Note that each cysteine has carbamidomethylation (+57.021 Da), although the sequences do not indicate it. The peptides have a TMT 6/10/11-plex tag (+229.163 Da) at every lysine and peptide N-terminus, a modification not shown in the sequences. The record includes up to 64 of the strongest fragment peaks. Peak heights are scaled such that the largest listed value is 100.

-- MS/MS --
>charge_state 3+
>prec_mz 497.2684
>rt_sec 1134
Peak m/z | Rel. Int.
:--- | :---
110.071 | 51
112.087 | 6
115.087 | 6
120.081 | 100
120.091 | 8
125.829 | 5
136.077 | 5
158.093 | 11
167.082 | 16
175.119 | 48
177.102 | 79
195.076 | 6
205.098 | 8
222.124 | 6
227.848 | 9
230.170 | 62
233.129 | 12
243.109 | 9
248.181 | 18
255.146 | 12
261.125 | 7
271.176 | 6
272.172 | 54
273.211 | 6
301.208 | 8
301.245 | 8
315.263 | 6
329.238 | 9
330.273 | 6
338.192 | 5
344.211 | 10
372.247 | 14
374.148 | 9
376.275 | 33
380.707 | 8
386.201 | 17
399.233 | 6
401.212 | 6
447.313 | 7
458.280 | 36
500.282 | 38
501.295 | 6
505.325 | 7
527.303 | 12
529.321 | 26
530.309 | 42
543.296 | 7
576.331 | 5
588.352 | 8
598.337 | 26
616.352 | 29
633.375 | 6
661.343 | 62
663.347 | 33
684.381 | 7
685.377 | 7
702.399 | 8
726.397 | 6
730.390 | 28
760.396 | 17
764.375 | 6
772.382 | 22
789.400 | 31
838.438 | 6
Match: VEASNPYVEPR
Probability: 0.99
Modifications: only the fixed ones
Monoisotopic mass: 1488.7775 Da
Mass error: +3.9 ppm
Backbone bonds with an ion: 10 of 10
Taxon: Homo sapiens
Measured neutral mass: 1488.783 Da
Residues whose order the peaks leave open: none
Peak labels: whole tag 230.170 | y2+ 272.172 | y1+ 175.119 | y4+ 500.282 | b2+ 458.280 | y5+ 663.347 | b4+ 616.352 | b5+ 730.390 | b4-H2O+ 598.337 | b3+ 529.321 | y6+ 760.396 | y2-NH3+ 255.146 | y1-NH3+ 158.093 | b1+ 329.238 | a1+ 301.245 | y6++ 380.707 | a5+ 702.399 | a4+ 588.352 | imm R-NH3 112.087 | y3+ 401.212 | imm Y 136.077

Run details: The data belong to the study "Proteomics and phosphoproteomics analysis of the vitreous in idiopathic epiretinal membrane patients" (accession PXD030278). The sample originates from Homo sapiens. Vitreous lysed with protease and phosphatase inhibitors, acetone-precipitated, trypsin-digested, TMT-labelled, high-pH RP fractionated into 9 fractions, IMAC phosphopeptide enrichment; nanoLC-MS/MS on Orbitrap Exploris 480 with FAIMS, DDA HCD. Conditions of this sample: material: vitreous humor. Enzyme used for proteolysis: trypsin. How were the spectra acquired? On Orbitrap Exploris 480, using HCD.